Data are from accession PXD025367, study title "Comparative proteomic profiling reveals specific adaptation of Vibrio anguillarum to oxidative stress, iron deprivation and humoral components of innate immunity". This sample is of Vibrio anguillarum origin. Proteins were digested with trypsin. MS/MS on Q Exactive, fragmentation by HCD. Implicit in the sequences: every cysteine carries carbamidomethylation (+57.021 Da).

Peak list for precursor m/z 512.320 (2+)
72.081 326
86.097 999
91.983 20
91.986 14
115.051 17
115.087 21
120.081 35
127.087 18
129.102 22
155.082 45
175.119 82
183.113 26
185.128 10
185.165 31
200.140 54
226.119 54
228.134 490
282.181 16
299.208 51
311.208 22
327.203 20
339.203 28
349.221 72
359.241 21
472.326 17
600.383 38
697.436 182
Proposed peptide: GGLVPGAILAR
P(correct): 99%
Other contenders: nothing close
Mods: none
Formula: C46H82N14O12
Calculated mass: 1022.6237 Da
Matched intensity: 92%
Bonds covered: 7 of 10
Species: Vibrio anguillarum
Measured neutral mass: 1022.625 Da
Order taken from the database: G6-A7, L9-A10
Fragment assignments: 175.119 is y1 +R; 359.241 is y3 +LA; 472.326 is y4 +I; 600.383 is y6 +GA; 697.436 is y7 +P; 349.221 is y7^2+; 115.051 is b2 +GG; 228.134 is b3 +L; 327.203 is b4 +V; 200.140 is a3; 299.208 is a4; 127.087 is internal-PG-CO; 155.082 is internal-PG; 185.128 is internal-AI; 226.119 is internal-PGA; 339.203 is internal-PGAI; 72.081 is immonium V; 86.097 is immonium L/I